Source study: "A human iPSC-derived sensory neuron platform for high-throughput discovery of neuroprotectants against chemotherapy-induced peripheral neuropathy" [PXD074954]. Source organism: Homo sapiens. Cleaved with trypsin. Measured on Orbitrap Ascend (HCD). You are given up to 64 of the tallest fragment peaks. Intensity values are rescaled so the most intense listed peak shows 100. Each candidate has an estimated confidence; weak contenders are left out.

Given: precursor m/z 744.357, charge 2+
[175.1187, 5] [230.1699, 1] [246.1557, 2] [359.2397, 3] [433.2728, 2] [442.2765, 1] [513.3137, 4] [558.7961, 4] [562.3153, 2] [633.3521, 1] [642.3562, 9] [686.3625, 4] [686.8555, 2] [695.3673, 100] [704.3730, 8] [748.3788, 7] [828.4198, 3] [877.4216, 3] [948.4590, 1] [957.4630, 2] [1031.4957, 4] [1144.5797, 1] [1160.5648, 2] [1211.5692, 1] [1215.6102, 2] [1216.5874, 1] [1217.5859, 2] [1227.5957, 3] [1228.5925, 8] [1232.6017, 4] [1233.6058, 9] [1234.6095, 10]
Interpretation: (tmtpro)-QEADEAT(ph)LAR (almost certain)
Mods: a TMTpro tag on the N-terminus and phosphorylation on T7 | Calculated mass: 1486.6989 Da | Explained intensity: 72% | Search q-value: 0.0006 | Taxon: Homo sapiens | Neutral mass: 1486.699 Da
Peak annotations: prec-H3PO4++ = 695.3673, y6-H3PO4 = 642.3562, b4 = 748.3788, y1 = 175.1187, b7-H3PO4 = 1031.4957, y5-H3PO4 = 513.3137, b5 = 877.4216, y3 = 359.2397, y8-H3PO4 = 828.4198, b1 = 433.2728, y9-H3PO4 = 957.4630, y2 = 246.1557, b2 = 562.3153, b9-H3PO4 = 1215.6102, b6 = 948.4590, b8-H3PO4 = 1144.5797, y4-H3PO4 = 442.2765, b3 = 633.3521